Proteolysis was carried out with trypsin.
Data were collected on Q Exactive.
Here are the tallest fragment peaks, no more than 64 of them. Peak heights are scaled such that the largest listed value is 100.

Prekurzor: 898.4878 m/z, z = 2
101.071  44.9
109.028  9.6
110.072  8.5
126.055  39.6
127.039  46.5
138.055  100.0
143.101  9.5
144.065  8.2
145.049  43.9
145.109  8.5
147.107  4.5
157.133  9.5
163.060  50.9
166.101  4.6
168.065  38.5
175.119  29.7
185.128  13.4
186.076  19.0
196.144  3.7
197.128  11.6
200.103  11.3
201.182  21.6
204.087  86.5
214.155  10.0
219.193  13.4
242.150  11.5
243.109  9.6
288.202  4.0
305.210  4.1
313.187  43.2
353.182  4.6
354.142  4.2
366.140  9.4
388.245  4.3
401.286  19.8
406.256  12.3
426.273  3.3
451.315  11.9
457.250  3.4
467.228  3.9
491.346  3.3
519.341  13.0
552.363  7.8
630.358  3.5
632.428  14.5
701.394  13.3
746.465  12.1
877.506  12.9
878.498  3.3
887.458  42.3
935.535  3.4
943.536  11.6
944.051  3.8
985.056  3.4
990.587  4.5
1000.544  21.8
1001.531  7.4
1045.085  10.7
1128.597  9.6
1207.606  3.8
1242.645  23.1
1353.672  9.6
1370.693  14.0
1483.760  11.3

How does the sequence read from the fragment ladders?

The precursor is at m/z 898.4878, its charge is 2+, and its neutral mass is 1794.961 Da.

Series: y; read from: C-terminus; start: water plus a proton (19.018):
y1 175.119: +156.101 = R
y2 288.202: +113.083 = L/I
y3 401.286: +113.084 = L/I
y5 630.358: +229.072 = tentatively D + N, order unknown
y6 701.394: +71.036 = A
y ion 887.458: +186.064 = tentatively W, or A + D, or E + G, order unknown
y ion 1000.544: +113.086 = L/I
y ion 1128.597: +128.053 = Q
y ion 1242.645: +114.048 = N
y ion 1370.693: +128.048 = Q
Going from the last y ion to the whole peptide (MH+): 425.28 = a gap, not read here

Reading the b ions from the N-terminus, with a proton (1.007) as the start:
b2 185.128: +184.121 = tentatively A + L/I, order unknown
b3 313.187: +128.059 = Q
b4 426.273: +113.086 = L/I

These steps get as far as [184.121]QLQNQL[186.064]A[229.072]LLR, leaving the gaps open. L stands for leucine or isoleucine, which have the same mass.

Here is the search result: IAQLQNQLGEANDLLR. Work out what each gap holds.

184.121 = IA (calculated 184.121)
186.064 = GE (calculated 186.064)
229.072 = ND (calculated 229.070)
Calculated mass 1794.959 Da; observed 1794.961 Da.

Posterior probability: 0.99
Peak annotations:
- 175.119: y1 +R
- 288.202: y2 +L
- 401.286: y3 +L
- 630.358: y5 +ND
- 701.394: y6 +A
- 887.458: y8 +GE
- 1000.544: y9 +L
- 1128.597: y10 +Q
- 1242.645: y11 +N
- 1370.693: y12 +Q
- 185.128: b2 +IA
- 313.187: b3 +Q
- 426.273: b4 +L
- 1353.672: y12-17
- 157.133: a2
- 101.071: Q immonium